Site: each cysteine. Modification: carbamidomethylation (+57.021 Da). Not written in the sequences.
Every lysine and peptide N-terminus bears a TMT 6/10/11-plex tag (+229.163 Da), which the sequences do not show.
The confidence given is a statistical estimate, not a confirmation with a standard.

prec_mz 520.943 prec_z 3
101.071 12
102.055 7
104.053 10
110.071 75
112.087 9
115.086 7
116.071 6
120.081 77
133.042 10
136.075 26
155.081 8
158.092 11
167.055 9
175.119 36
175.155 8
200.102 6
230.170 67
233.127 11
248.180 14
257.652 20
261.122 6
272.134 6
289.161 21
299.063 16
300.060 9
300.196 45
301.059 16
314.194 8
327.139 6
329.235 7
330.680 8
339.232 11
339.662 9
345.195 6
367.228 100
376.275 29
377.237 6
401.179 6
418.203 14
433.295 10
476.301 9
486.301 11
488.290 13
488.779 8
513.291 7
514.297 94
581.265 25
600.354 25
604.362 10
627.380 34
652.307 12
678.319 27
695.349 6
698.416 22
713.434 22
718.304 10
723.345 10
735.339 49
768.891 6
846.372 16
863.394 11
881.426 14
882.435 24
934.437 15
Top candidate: HFIAQGPYENR
Assignment confidence: 99%
Modified residues: only the fixed ones | Molecular formula: C68[13C]4H106N19[15N]O19 | Calculated monoisotopic mass: 1559.8048 Da | Share of listed intensity explained: 68% | Backbone bonds with an ion: 10 of 10 | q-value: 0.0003 | Observed mass: 1559.807 Da
Matched peaks: 101.071 Imm-Q; 102.055 Imm-E; 110.071 Imm-H; 112.087 Imm-R-NH3; 120.081 Imm-F; 136.075 Imm-Y; 155.081 int. GP; 158.092 y1-NH3; 175.119 y1; 200.102 int. AQ; 230.170 whole tag; 233.127 int. PY-CO; 257.652 b2++; 261.122 int. PY; 272.134 y2-NH3; 289.161 y2; 314.194 b3++; 339.232 a1; 339.662 y5++; 367.228 b1; 401.179 y3-NH3; 418.203 y3; 486.301 a2; 514.297 b2; 581.265 y4; 627.380 b3; 678.319 y5; 698.416 b4; 735.339 y6; 846.372 y7-NH3; 863.394 y7; 934.437 y8

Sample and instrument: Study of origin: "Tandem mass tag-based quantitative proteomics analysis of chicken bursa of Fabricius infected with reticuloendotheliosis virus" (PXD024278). Species sampled: Gallus gallus. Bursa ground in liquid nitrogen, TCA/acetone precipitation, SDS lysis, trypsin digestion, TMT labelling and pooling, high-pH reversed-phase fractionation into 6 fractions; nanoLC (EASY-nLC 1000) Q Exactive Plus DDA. Digestion enzyme: trypsin. How were the spectra acquired? On Q Exactive Plus, using HCD.